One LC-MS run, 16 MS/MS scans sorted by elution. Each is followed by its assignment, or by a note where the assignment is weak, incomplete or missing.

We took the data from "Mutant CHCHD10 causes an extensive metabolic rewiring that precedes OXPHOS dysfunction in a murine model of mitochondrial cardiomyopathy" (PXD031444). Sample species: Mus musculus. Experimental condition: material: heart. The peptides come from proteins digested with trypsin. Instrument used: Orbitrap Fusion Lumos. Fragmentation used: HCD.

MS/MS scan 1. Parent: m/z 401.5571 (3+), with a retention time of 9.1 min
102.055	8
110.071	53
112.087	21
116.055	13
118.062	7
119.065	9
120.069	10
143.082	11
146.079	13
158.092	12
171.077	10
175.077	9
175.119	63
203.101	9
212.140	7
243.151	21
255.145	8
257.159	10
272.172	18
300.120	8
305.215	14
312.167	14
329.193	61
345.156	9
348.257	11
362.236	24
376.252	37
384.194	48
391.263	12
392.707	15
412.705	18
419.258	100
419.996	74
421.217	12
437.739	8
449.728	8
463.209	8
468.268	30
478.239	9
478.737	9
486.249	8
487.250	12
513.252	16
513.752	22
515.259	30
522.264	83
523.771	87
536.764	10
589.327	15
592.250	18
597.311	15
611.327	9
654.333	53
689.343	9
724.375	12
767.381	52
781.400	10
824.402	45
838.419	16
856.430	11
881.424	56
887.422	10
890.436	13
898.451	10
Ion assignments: 175.12 (y_1 +R), 272.17 (y_2 +P), 329.19 (y_3 +G), 243.15 (y_4^2+ +R), 392.71 (y_7^2+ +P[Oxidation]GE), 421.22 (y_8^2+ +G), 362.24 (b_1 +[TMTpro]-G), 419.26 (b_2 +G), 589.33 (b_4 +P[Oxidation]G), 437.74 (b_6^2+ +ER), 158.09 (y_1-NH3), 255.15 (y_2-NH3), 312.17 (y_3-NH3), 468.27 (y_4-NH3), 597.31 (y_5-NH3), 654.33 (y_6-NH3), 767.38 (y_7-NH3), 384.19 (y_7-NH3^2+), 824.40 (y_8-NH3), 412.71 (y_8-NH3^2+), 391.26 (a_2), 143.08 (internal-GP[Oxidation]-CO), 171.08 (internal-GP[Oxidation]), 300.12 (internal-P[Oxidation]GE), 102.06 (immonium E), 112.09 (immonium R-NH3), 305.22 (tag ion)
Sequence: [TMTpro]-GGP[Oxidation]GERGPR 0.75

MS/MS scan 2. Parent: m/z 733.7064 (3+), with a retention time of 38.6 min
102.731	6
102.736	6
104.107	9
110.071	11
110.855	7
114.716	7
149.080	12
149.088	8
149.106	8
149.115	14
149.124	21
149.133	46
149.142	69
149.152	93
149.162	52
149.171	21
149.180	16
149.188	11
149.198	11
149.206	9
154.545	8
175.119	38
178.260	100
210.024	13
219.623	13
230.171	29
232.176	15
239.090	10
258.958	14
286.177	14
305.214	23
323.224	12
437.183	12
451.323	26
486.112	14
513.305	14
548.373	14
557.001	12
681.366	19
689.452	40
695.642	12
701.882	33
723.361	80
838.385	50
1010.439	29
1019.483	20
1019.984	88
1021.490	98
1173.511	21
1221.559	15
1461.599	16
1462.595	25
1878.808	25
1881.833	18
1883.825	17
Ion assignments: 175.12 (y_1 +R), 723.36 (y_6), 838.39 (y_7 +D), 1010.44 (y_9 +GD), 1173.51 (y_10 +Y), 1461.60 (y_13 +GAC[Carbamidomethyl]), 513.31 (b_4^2+), 305.21 (tag ion), 1462.60 (y_13 M+1)
Sequence: [TMTpro]-K[TMTpro]GAC[Carbamidomethyl]YGDDAC[Carbamidomethyl]FVAR with an M+1 precursor 0.90

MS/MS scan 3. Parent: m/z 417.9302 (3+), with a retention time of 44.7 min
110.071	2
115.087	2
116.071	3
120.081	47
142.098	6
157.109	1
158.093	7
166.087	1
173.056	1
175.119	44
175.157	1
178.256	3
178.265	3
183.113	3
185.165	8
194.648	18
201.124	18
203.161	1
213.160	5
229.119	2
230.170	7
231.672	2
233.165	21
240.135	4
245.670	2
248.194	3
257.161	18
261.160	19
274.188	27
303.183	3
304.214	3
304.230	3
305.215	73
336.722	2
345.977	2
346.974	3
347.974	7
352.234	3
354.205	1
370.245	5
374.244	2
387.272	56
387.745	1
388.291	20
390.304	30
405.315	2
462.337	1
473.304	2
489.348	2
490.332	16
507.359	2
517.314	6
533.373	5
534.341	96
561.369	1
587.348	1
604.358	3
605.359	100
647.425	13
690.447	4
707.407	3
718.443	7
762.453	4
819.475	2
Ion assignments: 175.12 (y_1 +R), 274.19 (y_2 +V), 387.27 (y_3 +L), 534.34 (y_4 +F), 647.43 (y_5 +I), 762.45 (y_6 +D), 819.48 (y_7 +G), 490.33 (b_2 +K[TMTpro]G), 245.67 (b_2^2+), 605.36 (b_3 +D), 303.18 (b_3^2+), 718.44 (b_4 +I), 157.11 (y_1-H2O), 158.09 (y_1-NH3), 257.16 (y_2-NH3), 370.25 (y_3-NH3), 517.31 (y_4-NH3), 473.30 (b_2-NH3), 587.35 (b_3-H2O), 405.32 (a_1), 462.34 (a_2), 690.45 (a_4), 173.06 (internal-GD), 185.17 (internal-LV-CO), 201.12 (internal-DI-CO), 213.16 (internal-LV), 229.12 (internal-DI), 233.17 (internal-IF-CO), 261.16 (internal-IF), 374.24 (internal-IFL), 120.08 (immonium F), 305.22 (tag ion)
Sequence: K[TMTpro]GDIFLVR 0.55; else [TMTpro]-KGDIFLVR 0.45

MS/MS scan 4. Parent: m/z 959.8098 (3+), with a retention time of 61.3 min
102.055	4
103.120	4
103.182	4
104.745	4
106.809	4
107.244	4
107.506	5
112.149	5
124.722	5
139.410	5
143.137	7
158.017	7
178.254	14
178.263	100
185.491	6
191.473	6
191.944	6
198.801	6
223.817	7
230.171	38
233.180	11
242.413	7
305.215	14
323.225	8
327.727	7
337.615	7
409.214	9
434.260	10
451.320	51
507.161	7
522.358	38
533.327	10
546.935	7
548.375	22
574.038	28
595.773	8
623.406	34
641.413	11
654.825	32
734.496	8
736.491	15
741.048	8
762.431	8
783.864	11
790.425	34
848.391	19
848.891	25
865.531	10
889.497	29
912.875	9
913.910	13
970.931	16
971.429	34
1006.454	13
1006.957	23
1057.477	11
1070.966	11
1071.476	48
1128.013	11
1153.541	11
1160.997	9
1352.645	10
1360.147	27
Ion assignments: 451.32 (y_1 +K[TMTpro]), 522.36 (y_2 +A), 623.41 (y_3 +T), 736.49 (y_4 +L), 865.53 (y_5 +E), 434.26 (b_1 +[TMTpro]-E), 654.83 (b_8^2+), 783.86 (b_10^2+ +EE), 848.39 (b_11^2+ +E), 913.91 (b_12^2+ +M), 970.93 (b_13^2+ +N), 1006.45 (b_14^2+ +A), 1070.97 (b_15^2+ +E), 102.06 (immonium E), 305.22 (tag ion), 848.89 (b_11^2+ M+1), 971.43 (b_13^2+ M+1), 1006.96 (b_14^2+ M+1), 1071.48 (b_15^2+ M+1)
Sequence: [TMTpro]-EMTERLEDEEEMNAELTAK[TMTpro] with an M+1 precursor 0.80; else [TMTpro]-EMTERLEDEEEMN[Deamidated]AELTAK[TMTpro] 0.10

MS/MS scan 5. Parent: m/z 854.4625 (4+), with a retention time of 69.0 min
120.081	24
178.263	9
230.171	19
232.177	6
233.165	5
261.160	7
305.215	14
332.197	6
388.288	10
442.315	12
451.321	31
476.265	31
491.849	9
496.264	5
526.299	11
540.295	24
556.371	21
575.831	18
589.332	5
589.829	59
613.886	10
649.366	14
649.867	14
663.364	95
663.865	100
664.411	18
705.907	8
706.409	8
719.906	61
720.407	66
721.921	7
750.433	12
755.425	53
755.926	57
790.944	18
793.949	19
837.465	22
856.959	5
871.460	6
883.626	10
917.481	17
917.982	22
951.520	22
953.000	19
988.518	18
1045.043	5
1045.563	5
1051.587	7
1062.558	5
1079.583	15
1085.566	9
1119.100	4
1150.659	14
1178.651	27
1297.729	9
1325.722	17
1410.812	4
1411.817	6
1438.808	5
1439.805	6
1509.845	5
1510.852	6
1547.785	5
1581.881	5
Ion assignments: 451.32 (y_1 +K[TMTpro]), 883.63 (y_2 +K[TMTpro]), 442.32 (y_2^2+), 491.85 (y_3^2+ +V), 556.37 (y_4^2+ +E), 613.89 (y_5^2+ +D), 664.41 (y_6^2+ +T), 721.92 (y_7^2+ +D), 750.43 (y_8^2+ +G), 793.95 (y_9^2+ +S), 837.47 (y_10^2+ +S), 917.48 (y_11^2+ +C[Carbamidomethyl]), 953.00 (y_12^2+ +A), 988.52 (y_13^2+ +A), 951.52 (b_5), 476.27 (b_5^2+), 1079.58 (b_7 +GA), 540.30 (b_7^2+), 1178.65 (b_8 +V), 589.83 (b_8^2+), 1325.72 (b_9 +F), 663.36 (b_9^2+), 1438.81 (b_10 +L), 719.91 (b_10^2+), 1509.85 (b_11 +A), 755.43 (b_11^2+), 790.94 (b_12^2+ +A), 496.26 (b_6-NH3^2+), 1062.56 (b_7-NH3), 1051.59 (a_7), 1150.66 (a_8), 1297.73 (a_9), 1410.81 (a_10), 233.17 (internal-FL-CO), 261.16 (internal-FL), 332.20 (internal-FLA), 120.08 (immonium F), 305.22 (tag ion), 663.87 (b_9^2+ M+1), 720.41 (b_10^2+ M+1), 755.93 (b_11^2+ M+1), 917.98 (y_11^2+ M+1), 1411.82 (a_10 M+1), 1439.81 (b_10 M+1), 1510.85 (b_11 M+1)
Sequence: [TMTpro]-VRFEDGAVFLAAC[Carbamidomethyl]SSGDTDEVK[TMTpro]K[TMTpro] with an M+1 precursor 0.99

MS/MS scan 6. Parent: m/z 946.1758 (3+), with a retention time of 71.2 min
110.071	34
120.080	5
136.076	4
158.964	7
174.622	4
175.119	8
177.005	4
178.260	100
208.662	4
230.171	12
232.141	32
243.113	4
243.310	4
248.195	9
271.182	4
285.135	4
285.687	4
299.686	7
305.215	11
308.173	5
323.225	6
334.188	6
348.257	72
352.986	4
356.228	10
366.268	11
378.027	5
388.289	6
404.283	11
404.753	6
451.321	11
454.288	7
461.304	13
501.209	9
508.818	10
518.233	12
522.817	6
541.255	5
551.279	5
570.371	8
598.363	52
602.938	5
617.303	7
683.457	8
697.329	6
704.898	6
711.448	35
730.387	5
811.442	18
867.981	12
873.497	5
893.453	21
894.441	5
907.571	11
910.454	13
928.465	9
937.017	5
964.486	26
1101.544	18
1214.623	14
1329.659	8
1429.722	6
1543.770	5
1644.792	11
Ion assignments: 175.12 (y_1 +R), 232.14 (y_2 +G), 518.23 (y_5 +GND), 617.30 (y_6 +V), 730.39 (y_7 +I), 893.45 (y_8 +Y), 964.49 (y_9 +A), 1101.54 (y_10 +H), 551.28 (y_10^2+), 1214.62 (y_11 +L), 1329.66 (y_12 +D), 1543.77 (y_14 +DV), 1644.79 (y_15 +T), 404.28 (b_1 +[TMTpro]-V), 461.30 (b_2 +G), 598.36 (b_3 +H), 299.69 (b_3^2+), 711.45 (b_4 +I), 356.23 (b_4^2+), 404.75 (b_5^2+ +P), 907.57 (b_6 +V), 454.29 (b_6^2+), 522.82 (b_7^2+ +H), 811.44 (b_12^2+), 867.98 (b_13^2+ +L), 501.21 (y_5-NH3), 570.37 (a_3), 683.46 (a_4), 285.14 (internal-HF), 308.17 (internal-GHI), 334.19 (internal-PVH), 697.33 (internal-PVHFTD), 110.07 (immonium H), 120.08 (immonium F), 136.08 (immonium Y), 305.22 (tag ion)
Sequence: [TMTpro]-VGHIPVHFTDVDLHAYIVGNDGR with an M+1 precursor 0.90

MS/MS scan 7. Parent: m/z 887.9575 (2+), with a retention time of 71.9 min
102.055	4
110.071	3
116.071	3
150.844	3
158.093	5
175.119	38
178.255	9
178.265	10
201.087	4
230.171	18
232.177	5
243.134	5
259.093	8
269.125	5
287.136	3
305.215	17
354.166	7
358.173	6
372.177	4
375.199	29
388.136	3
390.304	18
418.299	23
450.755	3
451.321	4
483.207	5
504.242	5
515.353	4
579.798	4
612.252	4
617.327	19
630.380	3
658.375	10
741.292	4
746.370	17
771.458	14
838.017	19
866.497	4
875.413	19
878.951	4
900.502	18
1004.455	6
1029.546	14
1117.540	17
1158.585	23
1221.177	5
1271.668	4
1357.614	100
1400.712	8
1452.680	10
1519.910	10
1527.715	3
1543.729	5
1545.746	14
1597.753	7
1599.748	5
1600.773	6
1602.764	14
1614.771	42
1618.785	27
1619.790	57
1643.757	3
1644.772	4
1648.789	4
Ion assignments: 175.12 (y_1 +R), 375.20 (y_3 +AE), 504.24 (y_4 +E), 617.33 (y_5 +I), 746.37 (y_6 +E), 875.41 (y_7 +E), 1004.46 (y_8 +E), 1117.54 (y_9 +L), 1357.61 (y_11 +EE[Dehydrated]), 418.30 (b_1 +[TMTpro]-I), 658.38 (b_3 +EE[Dehydrated]), 771.46 (b_4 +L), 900.50 (b_5 +E), 1029.55 (b_6 +E), 1158.59 (b_7 +E), 1271.67 (b_8 +I), 1400.71 (b_9 +E), 158.09 (y_1-NH3), 287.14 (y_2-NH3), 358.17 (y_3-NH3), 390.30 (a_1), 630.38 (a_3), 878.95 (precursor-H2O^2+), 201.09 (internal-EA), 243.13 (internal-LE), 259.09 (internal-EE), 354.17 (internal-EE[Dehydrated]L), 372.18 (internal-LEE), 388.14 (internal-EEE), 483.21 (internal-EE[Dehydrated]LE), 102.06 (immonium E), 305.22 (tag ion)
Sequence: [TMTpro]-IEE[Dehydrated]LEEEIEAER 0.30; else [TMTpro]-IEE[Dehydrated]LEEELEAER 0.30; else [TMTpro]-IE[Dehydrated]ELEEEIEAER 0.30

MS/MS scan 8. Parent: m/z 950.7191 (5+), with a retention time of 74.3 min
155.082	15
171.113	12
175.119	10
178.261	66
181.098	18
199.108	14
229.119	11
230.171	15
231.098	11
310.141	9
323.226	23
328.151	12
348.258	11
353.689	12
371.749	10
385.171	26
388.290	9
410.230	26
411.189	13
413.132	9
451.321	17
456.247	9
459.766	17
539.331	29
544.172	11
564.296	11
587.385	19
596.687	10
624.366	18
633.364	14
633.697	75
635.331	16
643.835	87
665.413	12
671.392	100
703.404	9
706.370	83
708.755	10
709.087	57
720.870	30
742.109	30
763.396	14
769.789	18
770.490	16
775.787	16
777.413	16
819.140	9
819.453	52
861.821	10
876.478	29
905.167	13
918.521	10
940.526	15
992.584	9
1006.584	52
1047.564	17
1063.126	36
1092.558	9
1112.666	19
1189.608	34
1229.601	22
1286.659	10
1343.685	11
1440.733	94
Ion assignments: 175.12 (y_1 +R), 763.40 (y_7), 876.48 (y_8 +L), 1092.56 (y_10 +TD), 1189.61 (y_11 +P), 1286.66 (y_12 +P), 643.84 (y_12^2+), 1343.69 (y_13 +G), 1440.73 (y_14 +P), 720.87 (y_14^2+), 777.41 (y_15^2+ +I), 665.41 (b_7^2+), 633.70 (b_12^3+), 1006.58 (b_13^2+ +I), 671.39 (b_13^3+), 1063.13 (b_14^2+ +I), 709.09 (b_14^3+), 1112.67 (b_15^2+ +V), 742.11 (b_15^3+), 775.79 (b_16^3+ +T), 861.82 (b_18^3+ +EE), 155.08 (internal-PG), 171.11 (internal-PT-CO), 181.10 (internal-PT-H2O), 199.11 (internal-PT), 229.12 (internal-DL), 231.10 (internal-TE), 310.14 (internal-EPT-H2O), 328.15 (internal-EPT), 385.17 (internal-PTEG), 411.19 (internal-PPTD)
Sequence: [TMTpro]-LK[TMTpro]SHPSAPWTGQIIVTEEEPTEGVIPGPPTDLSVTEATR with an M+1 precursor 0.90

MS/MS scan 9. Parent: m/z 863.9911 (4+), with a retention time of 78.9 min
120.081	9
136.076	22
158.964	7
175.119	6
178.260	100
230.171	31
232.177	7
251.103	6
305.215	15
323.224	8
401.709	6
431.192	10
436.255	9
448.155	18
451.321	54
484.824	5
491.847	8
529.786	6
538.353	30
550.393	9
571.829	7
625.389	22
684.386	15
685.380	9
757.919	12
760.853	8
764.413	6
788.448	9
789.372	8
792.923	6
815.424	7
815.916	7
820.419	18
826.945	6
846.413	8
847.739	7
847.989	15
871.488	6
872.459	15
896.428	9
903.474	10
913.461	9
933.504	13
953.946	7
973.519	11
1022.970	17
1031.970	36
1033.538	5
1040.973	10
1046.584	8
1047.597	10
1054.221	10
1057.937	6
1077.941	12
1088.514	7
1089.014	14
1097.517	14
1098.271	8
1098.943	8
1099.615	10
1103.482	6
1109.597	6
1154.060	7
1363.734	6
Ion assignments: 451.32 (y_1 +K[TMTpro]), 550.39 (y_2 +V), 491.85 (y_3^2+ +K[TMTpro]), 436.26 (b_1 +[TMTpro]-M), 820.42 (b_5), 933.50 (b_6 +L), 1046.58 (b_7 +L), 847.74 (precursor-CH4SO^4+), 305.22 (tag ion), 847.99 (precursor-CH4SO^4+ M+1)
Sequence: [TMTpro]-MGPTELLIEM[Oxidation]EDWK[TMTpro]GDK[TMTpro]VK[TMTpro] with an M+1 precursor 0.65; else [TMTpro]-MGPTELLIEMEDW[Oxidation]K[TMTpro]GDK[TMTpro]VK[TMTpro] with an M+1 precursor 0.25

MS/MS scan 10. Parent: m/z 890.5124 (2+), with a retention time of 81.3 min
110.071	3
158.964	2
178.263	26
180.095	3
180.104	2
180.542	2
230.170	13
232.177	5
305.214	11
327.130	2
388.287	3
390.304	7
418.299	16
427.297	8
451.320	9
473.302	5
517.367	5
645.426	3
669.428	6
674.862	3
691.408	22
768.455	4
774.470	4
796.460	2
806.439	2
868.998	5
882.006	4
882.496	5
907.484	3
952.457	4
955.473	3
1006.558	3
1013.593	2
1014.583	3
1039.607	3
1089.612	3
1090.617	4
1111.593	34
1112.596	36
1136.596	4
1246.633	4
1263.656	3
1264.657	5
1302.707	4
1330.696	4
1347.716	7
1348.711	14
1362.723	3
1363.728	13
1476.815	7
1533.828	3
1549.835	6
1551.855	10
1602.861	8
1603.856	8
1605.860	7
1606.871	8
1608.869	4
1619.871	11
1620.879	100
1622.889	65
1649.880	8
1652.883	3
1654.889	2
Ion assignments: 451.32 (y_1 +K[TMTpro]), 669.43 (y_3 +FA), 806.44 (y_4 +D[Cation:Na]), 907.48 (y_5 +T), 1006.56 (y_6 +V), 1263.66 (y_8 +QE), 1362.72 (y_9 +V), 418.30 (b_1 +[TMTpro]-L), 517.37 (b_2 +V), 645.43 (b_3 +Q), 774.47 (b_4 +E), 1111.59 (b_7 +VTD[Cation:Na]), 1246.63 (y_8-NH3), 390.30 (a_1), 882.01 (precursor-NH3^2+), 305.21 (tag ion), 1112.60 (b_7 M+1)
Sequence: [TMTpro]-LVQEVTDFAK[TMTpro] with a sodium ion in place of a proton (+21.982 Da); the site is not settled 0.90

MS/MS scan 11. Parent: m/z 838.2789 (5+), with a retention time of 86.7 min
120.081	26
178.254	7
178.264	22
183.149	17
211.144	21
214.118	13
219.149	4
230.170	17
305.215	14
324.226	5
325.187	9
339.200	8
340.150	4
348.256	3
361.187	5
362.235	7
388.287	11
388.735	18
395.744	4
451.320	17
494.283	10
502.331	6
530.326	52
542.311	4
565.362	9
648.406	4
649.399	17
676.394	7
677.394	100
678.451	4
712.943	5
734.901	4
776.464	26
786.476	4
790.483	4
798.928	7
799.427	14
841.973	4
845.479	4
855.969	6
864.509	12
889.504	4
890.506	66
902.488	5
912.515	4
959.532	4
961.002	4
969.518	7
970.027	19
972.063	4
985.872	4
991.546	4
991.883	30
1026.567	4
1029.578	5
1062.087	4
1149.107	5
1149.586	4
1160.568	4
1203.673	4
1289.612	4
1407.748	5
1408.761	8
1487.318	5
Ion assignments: 451.32 (y_1 +K[TMTpro]), 565.36 (y_2 +N), 678.45 (y_3 +L), 864.51 (y_5 +GE), 712.94 (y_7^2+ +K[TMTpro]Q), 786.48 (y_8^2+ +F), 972.06 (y_11^2+ +EEL), 959.53 (y_16^3+), 1487.32 (y_17^2+ +P), 991.88 (y_17^3+), 1029.58 (y_18^3+ +I), 362.24 (b_1 +[TMTpro]-G), 530.33 (b_3 +PA), 677.39 (b_4 +F), 776.46 (b_5 +V), 890.51 (b_6 +N), 502.33 (a_3), 649.40 (a_4), 183.15 (internal-PL-CO), 211.14 (internal-PL), 214.12 (internal-VN), 324.23 (internal-PLI), 325.19 (internal-NPL), 361.19 (internal-FVN), 676.39 (internal-ENK[TMTpro]), 902.49 (internal-PENK[TMTpro]E), 120.08 (immonium F), 305.22 (tag ion)
Sequence: [TMTpro]-GPAFVNPLIPENK[TMTpro]EEEELFK[TMTpro]QGELNK[TMTpro] with an M+1 precursor 0.98

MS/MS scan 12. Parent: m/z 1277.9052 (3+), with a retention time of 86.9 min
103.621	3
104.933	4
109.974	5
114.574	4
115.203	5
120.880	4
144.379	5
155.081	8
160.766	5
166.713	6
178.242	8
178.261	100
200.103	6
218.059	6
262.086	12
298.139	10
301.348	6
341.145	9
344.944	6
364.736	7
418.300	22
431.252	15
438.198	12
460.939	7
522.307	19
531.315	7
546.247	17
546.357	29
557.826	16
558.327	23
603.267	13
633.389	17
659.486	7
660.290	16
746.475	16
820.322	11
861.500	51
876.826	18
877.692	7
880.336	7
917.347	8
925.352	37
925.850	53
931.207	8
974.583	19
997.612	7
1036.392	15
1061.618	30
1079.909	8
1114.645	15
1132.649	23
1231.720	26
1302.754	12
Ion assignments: 546.25 (y_4), 603.27 (y_5 +G), 660.29 (y_6 +G), 820.32 (y_7 +C[Carbamidomethyl]), 1036.39 (y_9 +SE), 876.83 (y_16^2+), 925.35 (y_17^2+ +P), 418.30 (b_1 +[TMTpro]-L), 546.36 (b_2 +Q), 633.39 (b_3 +S), 746.48 (b_4 +L), 861.50 (b_5 +D), 974.58 (b_6 +L), 1061.62 (b_7 +S), 1132.65 (b_8 +A), 1231.72 (b_9 +V), 1302.75 (b_10 +A), 1114.65 (b_8-H2O), 155.08 (internal-PG), 200.10 (internal-AQ), 218.06 (internal-C[Carbamidomethyl]G), 262.09 (internal-TC[Carbamidomethyl]), 341.15 (internal-PGAD), 438.20 (internal-PPGAD), 925.85 (y_17^2+ M+1)
Sequence: [TMTpro]-LQSLDLSAVAQMTC[Carbamidomethyl]GTPPGADC[Carbamidomethyl]SESEC[Carbamidomethyl]GGPNC[Carbamidomethyl]R with an M+2 precursor 0.98

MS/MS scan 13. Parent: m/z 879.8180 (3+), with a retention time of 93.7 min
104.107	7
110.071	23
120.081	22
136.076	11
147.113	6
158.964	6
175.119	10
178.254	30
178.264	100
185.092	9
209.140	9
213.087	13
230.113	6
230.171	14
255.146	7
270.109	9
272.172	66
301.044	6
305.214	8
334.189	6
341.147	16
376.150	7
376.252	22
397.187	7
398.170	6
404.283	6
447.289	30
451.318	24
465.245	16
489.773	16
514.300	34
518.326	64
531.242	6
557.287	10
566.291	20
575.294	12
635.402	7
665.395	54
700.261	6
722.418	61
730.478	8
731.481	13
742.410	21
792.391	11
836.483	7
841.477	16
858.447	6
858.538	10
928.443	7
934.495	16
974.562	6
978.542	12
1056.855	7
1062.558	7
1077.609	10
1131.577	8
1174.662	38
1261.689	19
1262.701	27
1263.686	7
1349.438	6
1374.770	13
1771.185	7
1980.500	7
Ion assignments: 175.12 (y_1 +R), 272.17 (y_2 +P), 514.30 (y_4 +LE), 742.41 (y_6 +LD), 841.48 (y_7 +V), 978.54 (y_8 +H), 489.77 (y_8^2+), 1077.61 (y_9 +V), 1174.66 (y_10 +P), 1261.69 (y_11 +S), 1374.77 (y_12 +L), 376.25 (b_1 +[TMTpro]-A), 447.29 (b_2 +A), 518.33 (b_3 +A), 665.40 (b_4 +F), 722.42 (b_5 +G), 934.50 (b_7 +PD), 1062.56 (b_8 +Q), 255.15 (y_2-NH3), 1131.58 (b_9-H2O), 185.09 (internal-SP), 213.09 (internal-PD), 270.11 (internal-GPD), 334.19 (internal-PVH), 341.15 (internal-PDQ), 398.17 (internal-GPDQ), 465.25 (internal-HVLD), 110.07 (immonium H), 120.08 (immonium F), 305.21 (tag ion), 1262.70 (y_11 M+1)
Sequence: [TMTpro]-AAAFGPDQSLLSPVHVLDLEPR with an M+1 precursor 0.99

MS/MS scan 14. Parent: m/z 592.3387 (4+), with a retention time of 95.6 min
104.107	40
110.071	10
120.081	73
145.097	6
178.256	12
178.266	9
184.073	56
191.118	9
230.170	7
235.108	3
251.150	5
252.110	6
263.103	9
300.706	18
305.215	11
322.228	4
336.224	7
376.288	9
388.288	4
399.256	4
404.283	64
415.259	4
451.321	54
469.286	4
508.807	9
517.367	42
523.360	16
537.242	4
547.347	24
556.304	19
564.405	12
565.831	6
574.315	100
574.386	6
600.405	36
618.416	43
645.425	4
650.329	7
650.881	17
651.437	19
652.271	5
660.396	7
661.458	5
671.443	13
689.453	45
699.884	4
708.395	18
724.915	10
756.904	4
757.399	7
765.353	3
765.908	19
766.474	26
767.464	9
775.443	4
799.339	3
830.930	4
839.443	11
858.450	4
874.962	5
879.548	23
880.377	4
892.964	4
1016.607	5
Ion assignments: 451.32 (y_1 +K[TMTpro]), 564.41 (y_2 +L), 651.44 (y_3 +S), 879.55 (y_5 +LD), 1016.61 (y_6 +H), 508.81 (y_6^2+), 565.83 (y_7^2+ +N), 650.88 (y_9^2+ +GL), 708.40 (y_10^2+ +D), 765.91 (y_11^2+ +N[Deamidated]), 839.44 (y_12^2+ +F), 874.96 (y_13^2+ +A), 404.28 (b_1 +[TMTpro]-V), 517.37 (b_2 +I), 618.42 (b_3 +T), 689.45 (b_4 +A), 858.45 (b_13^2+), 699.88 (y_10-NH3^2+), 756.90 (y_11-H2O^2+), 757.40 (y_11-NH3^2+), 830.93 (y_12-NH3^2+), 600.41 (b_3-H2O), 671.44 (b_4-H2O), 892.96 (b_14-H2O^2+), 376.29 (a_1), 661.46 (a_4), 235.11 (internal-FN[Deamidated]-CO), 251.15 (internal-HL), 252.11 (internal-NH), 263.10 (internal-FN[Deamidated]), 110.07 (immonium H), 120.08 (immonium F), 305.22 (tag ion)
Sequence: [TMTpro]-VITAFN[Deamidated]DGLNHLDSLK[TMTpro] 0.98

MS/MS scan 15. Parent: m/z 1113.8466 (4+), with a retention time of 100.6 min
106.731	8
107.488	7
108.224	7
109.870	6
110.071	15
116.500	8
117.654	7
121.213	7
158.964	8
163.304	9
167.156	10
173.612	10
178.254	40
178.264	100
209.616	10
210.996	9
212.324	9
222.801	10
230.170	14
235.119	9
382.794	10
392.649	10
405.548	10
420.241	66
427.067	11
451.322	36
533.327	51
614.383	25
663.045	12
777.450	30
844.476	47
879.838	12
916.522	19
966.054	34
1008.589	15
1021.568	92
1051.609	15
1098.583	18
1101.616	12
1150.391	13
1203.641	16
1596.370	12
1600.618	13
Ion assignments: 451.32 (y_1 +K[TMTpro]), 614.38 (y_2 +Y), 777.45 (y_3 +Y), 1021.57 (y_5 +PF), 1203.64 (y_26^3+), 420.24 (b_1 +[TMTpro]-D), 533.33 (b_2 +I), 844.48 (b_5 +PVD), 916.52 (b_11^2+), 966.05 (b_12^2+ +V), 879.84 (b_19^3+), 235.12 (internal-HP), 110.07 (immonium H)
Sequence: [TMTpro]-DIPVDSPELK[TMTpro]EVLGHSIAQLNAEN[Deamidated]DHPFYYK[TMTpro] 0.35; else [TMTpro]-DIPVDSPELK[TMTpro]EVLGHSIAQLN[Deamidated]AENDHPFYYK[TMTpro] 0.30; else [TMTpro]-DIPVDSPELK[TMTpro]EVLGHSIAQLNAENDHPFYYK[TMTpro] with an M+1 precursor 0.10; else [TMTpro]-DIPVDSPELK[TMTpro]EVLGHSIAQ[Deamidated]LNAENDHPFYYK[TMTpro] 0.10

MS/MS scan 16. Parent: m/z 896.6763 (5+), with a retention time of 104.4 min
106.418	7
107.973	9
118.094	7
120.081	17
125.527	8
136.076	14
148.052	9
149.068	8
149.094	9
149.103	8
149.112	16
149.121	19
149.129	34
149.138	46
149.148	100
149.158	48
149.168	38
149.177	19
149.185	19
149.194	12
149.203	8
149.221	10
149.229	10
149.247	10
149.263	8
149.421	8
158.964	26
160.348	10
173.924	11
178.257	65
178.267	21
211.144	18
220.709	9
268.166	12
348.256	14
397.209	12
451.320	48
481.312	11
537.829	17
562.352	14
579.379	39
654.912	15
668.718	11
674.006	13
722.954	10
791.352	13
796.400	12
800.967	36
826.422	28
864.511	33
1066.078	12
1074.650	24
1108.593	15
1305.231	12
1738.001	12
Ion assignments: 451.32 (y_1 +K[TMTpro]), 579.38 (y_2 +Q), 864.51 (y_5 +GEV), 1074.65 (y_7 +PI), 537.83 (y_7^2+), 800.97 (b_8^2+), 562.35 (y_2-NH3), 1108.59 (b_14-H2O^2+), 268.17 (internal-PIG), 397.21 (internal-PIGE), 120.08 (immonium F), 136.08 (immonium Y)
Sequence: [TMTpro]-M[Oxidation]FILDK[TMTpro]VEGDTC[Carbamidomethyl]SLNEFSITGSTYAPIGEVQK[TMTpro] with an M+1 precursor 0.55